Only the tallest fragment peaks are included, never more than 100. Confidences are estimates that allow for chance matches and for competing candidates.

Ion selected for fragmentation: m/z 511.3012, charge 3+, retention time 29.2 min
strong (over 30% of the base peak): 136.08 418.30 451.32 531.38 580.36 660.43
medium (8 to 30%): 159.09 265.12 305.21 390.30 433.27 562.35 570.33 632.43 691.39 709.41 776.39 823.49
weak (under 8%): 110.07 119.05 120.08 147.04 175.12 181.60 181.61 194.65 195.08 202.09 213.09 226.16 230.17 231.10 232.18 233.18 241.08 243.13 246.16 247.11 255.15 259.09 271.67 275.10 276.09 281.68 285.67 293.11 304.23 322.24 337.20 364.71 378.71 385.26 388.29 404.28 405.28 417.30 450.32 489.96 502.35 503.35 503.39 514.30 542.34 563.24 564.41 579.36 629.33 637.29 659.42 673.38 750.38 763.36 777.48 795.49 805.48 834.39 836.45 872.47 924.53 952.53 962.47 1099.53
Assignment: [+304.2071]-LLEYEEK[+304.2071] - very high
Elemental formula: C58[13C]14H116N10[15N]4O21
Share of listed intensity explained: 74%
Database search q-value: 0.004
Organism: Mus musculus
Peptide ends: one end was not made by the enzyme
Peaks accounted for: Imm-Y 136.08, y1++ 226.16, int(EE-CO) 231.10, int(EE-H2O) 241.08, int(LE) 243.13, int(EE) 259.09, int(EY-CO) 265.12, int(EY-H2O) 275.10, y2-H2O++ 281.68, int(EY) 293.11, whole tag 305.21, a1+ 390.30, b1+ 418.30, y1+ 451.32, a2+ 503.39, b2+ 531.38, y2-H2O+ 562.35, y2+ 580.36, a3+ 632.43, b3+ 660.43, y3-H2O+ 691.39, y3+ 709.41, a4+ 795.49, b4-H2O+ 805.48, b4+ 823.49, y4+ 872.47, a5+ 924.53, b5+ 952.53

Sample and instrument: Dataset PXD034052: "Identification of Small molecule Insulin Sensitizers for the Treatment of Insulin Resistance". Origin (species): Mus musculus. The study develops a luminescence-based high-throughput assay for GLUT4 translocation and identifies a small-molecule insulin sensitizer that acts through Unc119 proteins, independently of PPAR. Proteomics samples were TMTpro 16-plex labelled, pooled and fractionated, so each run holds a mix of conditions. Enzymatic digestion was performed using trypsin. Peptides were fragmented with HCD and the spectra were recorded on Orbitrap Eclipse.